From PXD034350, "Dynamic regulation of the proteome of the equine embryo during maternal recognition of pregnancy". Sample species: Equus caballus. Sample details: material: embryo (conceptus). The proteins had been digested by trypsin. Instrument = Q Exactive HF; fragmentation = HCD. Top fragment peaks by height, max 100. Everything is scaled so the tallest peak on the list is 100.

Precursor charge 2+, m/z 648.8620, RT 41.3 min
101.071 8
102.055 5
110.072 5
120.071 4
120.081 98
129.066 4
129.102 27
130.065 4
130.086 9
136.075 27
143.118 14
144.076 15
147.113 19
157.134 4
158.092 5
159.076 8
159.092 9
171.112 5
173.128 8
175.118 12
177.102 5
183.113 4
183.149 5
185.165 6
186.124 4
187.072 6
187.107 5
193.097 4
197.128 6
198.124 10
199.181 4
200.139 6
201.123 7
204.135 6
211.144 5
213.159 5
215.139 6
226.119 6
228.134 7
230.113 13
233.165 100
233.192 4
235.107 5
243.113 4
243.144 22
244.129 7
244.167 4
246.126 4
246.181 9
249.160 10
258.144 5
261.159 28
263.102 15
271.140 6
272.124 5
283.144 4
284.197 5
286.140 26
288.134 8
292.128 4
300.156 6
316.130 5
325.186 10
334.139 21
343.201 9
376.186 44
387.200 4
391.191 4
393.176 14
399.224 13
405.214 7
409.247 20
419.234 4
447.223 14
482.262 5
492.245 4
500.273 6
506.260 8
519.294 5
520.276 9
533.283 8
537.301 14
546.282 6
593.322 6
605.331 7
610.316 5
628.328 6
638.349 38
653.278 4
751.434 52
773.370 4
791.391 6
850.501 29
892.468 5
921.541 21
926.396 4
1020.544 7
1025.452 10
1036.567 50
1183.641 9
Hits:
#1 LFDAVLTQYVK: very high
Elemental formula: C62H97N13O17 | Monoisotopic mass: 1295.7125 Da | Error: -2.4 ppm | Backbone bonds with an ion: 10 of 10 | Organism: Equus caballus | Measured neutral mass: 1295.709 Da | Order taken from the database: none
Ions assigned: 233.165 a(2), 120.081 imm(F), 751.434 y(6), 1036.567 y(9), 376.186 b(3), 638.349 y(5), 850.501 y(7), 261.159 b(2), 136.075 imm(Y), 129.102 y(1)-H2O, 286.140 internal DAV, 921.541 y(8), 334.139 internal FDA, 409.247 y(3), 147.113 y(1), 263.102 internal FD, 537.301 y(4), 447.223 b(4), 393.176 internal TQY, 143.118 internal AV-CO, 399.224 internal DAVL, 230.113 internal TQ, 130.086 y(1)-NH3, 1183.641 y(10), 520.276 y(4)-NH3, 246.181 y(2), 101.071 imm(Q), 506.260 internal LTQY, 159.076 internal DA-CO, 215.139 internal LT, 197.128 internal LT-H2O, 187.072 internal DA, 185.165 internal VL-CO, 213.159 internal VL, 284.197 internal AVL, 171.112 internal AV, 235.107 internal FD-CO, 519.294 y(4)-H2O, 492.245 internal TQYV, 292.128 internal QY